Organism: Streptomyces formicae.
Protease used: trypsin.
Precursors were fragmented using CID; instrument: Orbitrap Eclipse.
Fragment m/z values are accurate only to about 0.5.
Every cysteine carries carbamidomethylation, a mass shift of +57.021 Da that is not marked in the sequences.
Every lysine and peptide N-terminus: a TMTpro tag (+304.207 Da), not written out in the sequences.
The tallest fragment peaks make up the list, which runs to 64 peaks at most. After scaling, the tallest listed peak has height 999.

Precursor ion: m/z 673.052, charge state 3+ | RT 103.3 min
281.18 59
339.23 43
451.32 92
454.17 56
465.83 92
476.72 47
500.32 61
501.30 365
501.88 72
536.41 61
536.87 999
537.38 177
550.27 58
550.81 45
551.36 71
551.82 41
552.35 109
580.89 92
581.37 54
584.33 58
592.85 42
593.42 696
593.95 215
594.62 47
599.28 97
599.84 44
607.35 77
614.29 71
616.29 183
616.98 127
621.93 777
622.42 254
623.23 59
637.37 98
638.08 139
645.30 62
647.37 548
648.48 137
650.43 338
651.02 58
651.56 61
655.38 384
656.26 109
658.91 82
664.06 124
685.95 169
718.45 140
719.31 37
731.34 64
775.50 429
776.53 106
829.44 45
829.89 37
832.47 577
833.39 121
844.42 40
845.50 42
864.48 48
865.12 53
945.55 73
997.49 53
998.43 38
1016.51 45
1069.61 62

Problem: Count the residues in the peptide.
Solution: A total of 17 residues.

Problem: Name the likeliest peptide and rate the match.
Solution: QIAALEAALGGAPLFDR [99%]

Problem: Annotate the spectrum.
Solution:
ion	m/z
b8++	536.87
b10++	621.93
b9++	593.42
y8+	832.47
y5+	647.37
y7+	775.50
b7++	501.30
b11++	650.43
b12++	685.95
y6+	718.45
y5+ M+1	648.48
y8+ M+1	833.39
y7+ M+1	776.53
b6++	465.83
y9+	945.55
y11-H2O+	1069.61
y4+	550.27
y10+	1016.51
y6+ M+1	719.31